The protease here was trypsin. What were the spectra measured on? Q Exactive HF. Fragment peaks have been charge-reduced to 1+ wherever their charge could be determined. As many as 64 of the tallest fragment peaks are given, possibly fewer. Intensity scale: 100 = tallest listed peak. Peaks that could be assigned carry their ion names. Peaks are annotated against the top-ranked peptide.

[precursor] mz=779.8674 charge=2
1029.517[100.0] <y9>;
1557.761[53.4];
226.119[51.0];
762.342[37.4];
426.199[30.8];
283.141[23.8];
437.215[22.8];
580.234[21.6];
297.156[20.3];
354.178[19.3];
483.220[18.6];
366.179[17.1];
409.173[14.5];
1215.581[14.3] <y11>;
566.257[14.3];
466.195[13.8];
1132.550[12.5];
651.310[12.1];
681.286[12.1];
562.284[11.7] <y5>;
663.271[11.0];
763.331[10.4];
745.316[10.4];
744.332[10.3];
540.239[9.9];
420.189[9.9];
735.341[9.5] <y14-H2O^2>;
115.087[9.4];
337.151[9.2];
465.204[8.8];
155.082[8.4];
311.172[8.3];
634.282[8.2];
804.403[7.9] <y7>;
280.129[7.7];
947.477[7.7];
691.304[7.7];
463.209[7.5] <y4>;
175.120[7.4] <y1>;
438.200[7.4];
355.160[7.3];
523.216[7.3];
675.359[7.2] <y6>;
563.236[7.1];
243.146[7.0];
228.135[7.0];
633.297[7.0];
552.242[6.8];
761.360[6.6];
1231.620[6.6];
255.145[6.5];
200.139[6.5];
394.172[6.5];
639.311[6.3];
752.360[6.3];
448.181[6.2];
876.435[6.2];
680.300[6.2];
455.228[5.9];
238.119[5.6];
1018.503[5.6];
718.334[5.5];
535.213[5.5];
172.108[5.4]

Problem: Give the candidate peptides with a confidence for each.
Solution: ANGTGEPQEIVC[+57.0215]GAR (99%)

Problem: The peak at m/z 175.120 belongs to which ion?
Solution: Identity of m/z 175.120: y1 - the last residue (R), charge 1+.

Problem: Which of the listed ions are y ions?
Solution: y1, y4, y5, y6, y7, y9 and y11.

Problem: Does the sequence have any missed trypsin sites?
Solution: None were missed.

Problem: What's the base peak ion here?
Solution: m/z 1029.517 represents y9, namely the last 9 residues (PQEIVCGAR), charge 1+.